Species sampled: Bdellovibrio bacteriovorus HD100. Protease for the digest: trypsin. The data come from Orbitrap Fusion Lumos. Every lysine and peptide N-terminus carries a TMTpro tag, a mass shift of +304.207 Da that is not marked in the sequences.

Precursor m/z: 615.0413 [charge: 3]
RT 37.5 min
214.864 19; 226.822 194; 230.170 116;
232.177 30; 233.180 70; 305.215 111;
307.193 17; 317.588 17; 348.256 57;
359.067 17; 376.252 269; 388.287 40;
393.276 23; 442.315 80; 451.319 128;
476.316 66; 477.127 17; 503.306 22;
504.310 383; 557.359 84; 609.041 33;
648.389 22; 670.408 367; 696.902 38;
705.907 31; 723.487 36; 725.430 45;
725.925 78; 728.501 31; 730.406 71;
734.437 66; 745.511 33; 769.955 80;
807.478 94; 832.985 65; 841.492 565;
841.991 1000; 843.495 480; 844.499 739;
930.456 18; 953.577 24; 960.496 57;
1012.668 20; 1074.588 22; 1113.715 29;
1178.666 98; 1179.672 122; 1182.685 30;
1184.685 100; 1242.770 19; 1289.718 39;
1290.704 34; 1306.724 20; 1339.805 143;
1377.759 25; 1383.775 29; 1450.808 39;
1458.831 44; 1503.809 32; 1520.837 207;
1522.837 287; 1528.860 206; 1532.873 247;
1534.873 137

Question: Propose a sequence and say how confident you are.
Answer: AQPETEKK, probability 99%

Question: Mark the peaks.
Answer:
305.215,intact tag
348.256,a1
376.252,b1
442.315,y2++
451.319,y1
476.316,a2
504.310,b2
557.359,y4++
609.041,precursor-H2O+++
670.408,y6++
696.902,b7++
725.430,y7-H2O++
725.925,y7-NH3++
730.406,b4
734.437,y7++
960.496,b6
1012.668,y3
1113.715,y4
1339.805,y6